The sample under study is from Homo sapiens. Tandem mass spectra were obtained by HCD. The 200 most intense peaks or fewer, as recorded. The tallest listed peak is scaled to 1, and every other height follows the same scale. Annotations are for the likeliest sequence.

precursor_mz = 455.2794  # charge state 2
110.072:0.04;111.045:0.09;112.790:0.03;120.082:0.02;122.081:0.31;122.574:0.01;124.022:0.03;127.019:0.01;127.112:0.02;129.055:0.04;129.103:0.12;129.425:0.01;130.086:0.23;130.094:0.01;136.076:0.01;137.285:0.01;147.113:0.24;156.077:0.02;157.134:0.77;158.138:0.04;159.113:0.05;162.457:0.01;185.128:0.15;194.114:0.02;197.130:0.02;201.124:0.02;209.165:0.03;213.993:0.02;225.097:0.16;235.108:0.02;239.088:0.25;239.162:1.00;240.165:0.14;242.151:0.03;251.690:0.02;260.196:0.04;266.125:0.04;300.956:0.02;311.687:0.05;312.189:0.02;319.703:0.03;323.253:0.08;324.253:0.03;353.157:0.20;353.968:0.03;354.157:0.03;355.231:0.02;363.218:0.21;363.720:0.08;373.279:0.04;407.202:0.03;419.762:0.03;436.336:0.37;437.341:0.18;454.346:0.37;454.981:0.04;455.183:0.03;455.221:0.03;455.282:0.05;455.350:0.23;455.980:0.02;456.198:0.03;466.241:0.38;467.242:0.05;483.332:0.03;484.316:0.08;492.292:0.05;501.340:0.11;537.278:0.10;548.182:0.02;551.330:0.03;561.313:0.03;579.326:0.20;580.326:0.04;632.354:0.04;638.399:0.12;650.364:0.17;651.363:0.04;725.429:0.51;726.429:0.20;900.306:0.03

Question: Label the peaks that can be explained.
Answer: imm(H) = 110.072, y1-H2O = 129.103, y1-NH3 = 130.086, y1 = 147.113, a2 = 157.134, a2 13C = 158.138, b2 = 185.128, internal-IS = 201.124, internal-SH = 225.097, internal-QL = 242.151, y2 = 260.196, internal-HQ = 266.125, y5 2+ = 319.703, internal-SHQ = 353.157, internal-SHQ 13C = 354.157, internal-QLI = 355.231, y6 2+ = 363.218, y6 2+ 13C = 363.720, y3 = 373.279, y7 2+ = 419.762, precursor 2+ = 455.282, internal-ISHQ = 466.241, internal-ISHQ 13C = 467.242, y4-H2O = 483.332, y4-NH3 = 484.316, internal-HQLI = 492.292, y4 = 501.340, b5 = 537.278, b6-H2O = 632.354, y5 = 638.399, b6 = 650.364, b6 13C = 651.363, y6 = 725.429, y6 13C = 726.429

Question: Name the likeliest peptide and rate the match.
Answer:
#1 AISHQLIK (prob. 99%)

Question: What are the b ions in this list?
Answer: b2, b5 and b6.

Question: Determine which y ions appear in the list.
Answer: y1, y2, y3, y4, y5, y6 and y7.

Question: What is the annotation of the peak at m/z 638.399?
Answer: m/z 638.399 is assigned as y5, that is, the last 5 residues (HQLIK), charge 1+.